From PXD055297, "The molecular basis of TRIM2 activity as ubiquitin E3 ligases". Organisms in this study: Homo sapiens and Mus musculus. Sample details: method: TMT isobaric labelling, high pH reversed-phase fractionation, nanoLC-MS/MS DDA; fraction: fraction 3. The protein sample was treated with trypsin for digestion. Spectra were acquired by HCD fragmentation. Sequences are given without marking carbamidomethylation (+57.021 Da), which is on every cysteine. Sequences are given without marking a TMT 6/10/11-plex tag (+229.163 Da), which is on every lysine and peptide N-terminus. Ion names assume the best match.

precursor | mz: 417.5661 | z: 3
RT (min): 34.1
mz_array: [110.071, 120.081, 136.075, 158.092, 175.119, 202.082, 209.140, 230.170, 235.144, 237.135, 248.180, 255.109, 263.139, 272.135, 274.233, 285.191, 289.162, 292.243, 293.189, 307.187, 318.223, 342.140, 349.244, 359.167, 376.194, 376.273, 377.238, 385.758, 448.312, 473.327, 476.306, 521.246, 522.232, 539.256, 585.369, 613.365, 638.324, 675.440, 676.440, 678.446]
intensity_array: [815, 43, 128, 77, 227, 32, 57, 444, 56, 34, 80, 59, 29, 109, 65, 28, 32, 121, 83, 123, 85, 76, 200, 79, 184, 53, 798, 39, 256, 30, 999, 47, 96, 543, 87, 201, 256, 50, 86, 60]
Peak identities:
175.119,y1
289.162,y2
376.194,y3
539.256,y4
638.324,y5
377.238,b1
476.306,b2
613.365,b3
307.187,b3^2+
158.092,y1-NH3
272.135,y2-NH3
359.167,y3-NH3
521.246,y4-H2O
522.232,y4-NH3
349.244,a1
448.312,a2
585.369,a3
202.082,internal SN
209.140,internal VH-CO
235.144,internal VY-CO
237.135,internal VH
263.139,internal VY
110.071,immonium H
120.081,immonium F
136.075,immonium Y
230.170,intact tag
Interpretation: FVHVYSNR (0.99)
PTMs: only the fixed ones; Molecular formula: C55[13C]4H88N15[15N]O14; Calculated monoisotopic mass: 1249.6770 Da; Precursor mass error: -0.5 ppm; Matched intensity: 87%; Backbone bonds with an ion: 7 of 7; Precursor neutral mass: 1249.676 Da